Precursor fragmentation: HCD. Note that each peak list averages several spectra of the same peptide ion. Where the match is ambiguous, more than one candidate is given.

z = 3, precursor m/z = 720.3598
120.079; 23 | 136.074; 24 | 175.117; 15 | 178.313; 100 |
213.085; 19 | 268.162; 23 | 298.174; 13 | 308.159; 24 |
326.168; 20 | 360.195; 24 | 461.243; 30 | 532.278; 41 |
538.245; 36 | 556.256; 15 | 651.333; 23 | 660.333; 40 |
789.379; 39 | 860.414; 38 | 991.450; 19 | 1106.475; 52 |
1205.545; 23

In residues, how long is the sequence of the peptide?
Length: 20 residues.

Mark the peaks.
- 175.117: y1 +R
- 360.195: y3 +GQ
- 461.243: y4 +T
- 532.278: y5 +A
- 660.333: y6 +Q
- 789.379: y7 +E
- 860.414: y8 +A
- 991.450: y9 +M
- 1106.475: y10 +D
- 1205.545: y11 +V
- 213.085: b2 +Q(pyro)T
- 326.168: b3 +I
- 556.256: b5 +ET
- 308.159: b3-H2O
- 538.245: b5-H2O
- 651.333: b6-H2O
- 298.174: a3

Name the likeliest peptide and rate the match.
Q(pyro)TIETIATLVDMAEQATGQR
ID confidence: 0.99
Could also be: none close

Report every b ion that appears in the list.
b2, b3 and b5.

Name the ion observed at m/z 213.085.
The ion b2 gives the peak at m/z 213.085; it corresponds to the first 2 residues (QT), charge 1+.

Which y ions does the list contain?
y1, y3, y4, y5, y6, y7, y8, y9, y10 and y11.